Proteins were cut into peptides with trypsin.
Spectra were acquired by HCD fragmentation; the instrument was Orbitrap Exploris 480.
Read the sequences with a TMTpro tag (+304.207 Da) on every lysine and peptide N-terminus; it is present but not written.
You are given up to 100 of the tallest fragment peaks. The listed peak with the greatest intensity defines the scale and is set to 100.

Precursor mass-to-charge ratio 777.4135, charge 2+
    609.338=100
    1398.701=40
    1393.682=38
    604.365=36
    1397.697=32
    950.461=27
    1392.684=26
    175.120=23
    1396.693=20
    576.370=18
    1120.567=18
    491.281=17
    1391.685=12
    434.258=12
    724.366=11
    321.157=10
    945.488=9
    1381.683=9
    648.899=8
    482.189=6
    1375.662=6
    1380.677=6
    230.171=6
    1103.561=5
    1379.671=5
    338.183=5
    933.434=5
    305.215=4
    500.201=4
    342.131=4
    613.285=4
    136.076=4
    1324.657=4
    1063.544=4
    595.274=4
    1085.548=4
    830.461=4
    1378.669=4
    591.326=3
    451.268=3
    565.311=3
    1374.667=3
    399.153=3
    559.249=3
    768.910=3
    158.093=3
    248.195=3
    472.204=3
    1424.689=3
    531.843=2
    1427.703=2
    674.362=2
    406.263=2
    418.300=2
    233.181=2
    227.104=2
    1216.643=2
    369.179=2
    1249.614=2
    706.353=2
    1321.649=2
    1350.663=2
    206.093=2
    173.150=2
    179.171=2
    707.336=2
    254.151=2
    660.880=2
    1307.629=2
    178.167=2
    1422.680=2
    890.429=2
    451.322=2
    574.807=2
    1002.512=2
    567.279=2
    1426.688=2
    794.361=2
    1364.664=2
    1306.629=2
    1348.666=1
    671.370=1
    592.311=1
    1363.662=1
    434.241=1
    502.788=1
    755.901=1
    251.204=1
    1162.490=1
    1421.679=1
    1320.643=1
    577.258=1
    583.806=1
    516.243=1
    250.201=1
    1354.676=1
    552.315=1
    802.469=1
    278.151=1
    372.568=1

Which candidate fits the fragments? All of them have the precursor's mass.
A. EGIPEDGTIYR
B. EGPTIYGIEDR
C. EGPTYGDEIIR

EGIPEDGTIYR, labeled A.

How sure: confident
Annotated peaks: y1+ = 175.120; y2+ = 338.183; y3+ = 451.268; y4+ = 552.315; y5+ = 609.338; y6+ = 724.366; y8+ = 950.461; y9+ = 1063.544; y10+ = 1120.567; b1+ = 434.258; b2+ = 491.281; b3+ = 604.365; b5+ = 830.461; b6+ = 945.488; b7+ = 1002.512; b8+ = 1103.561; b9+ = 1216.643; y1-NH3+ = 158.093; y2-NH3+ = 321.157; y3-NH3+ = 434.241; y5-H2O+ = 591.326; y5-NH3+ = 592.311; y6-H2O+ = 706.353; y6-NH3+ = 707.336; y8-NH3+ = 933.434; b8-H2O+ = 1085.548; a1+ = 406.263; a3+ = 576.370; a5+ = 802.469; int PE = 227.104; int PED = 342.131; int PEDG = 399.153; int PEDGT = 500.201; int PEDGTI = 613.285; imm(Y) = 136.076; whole tag = 305.215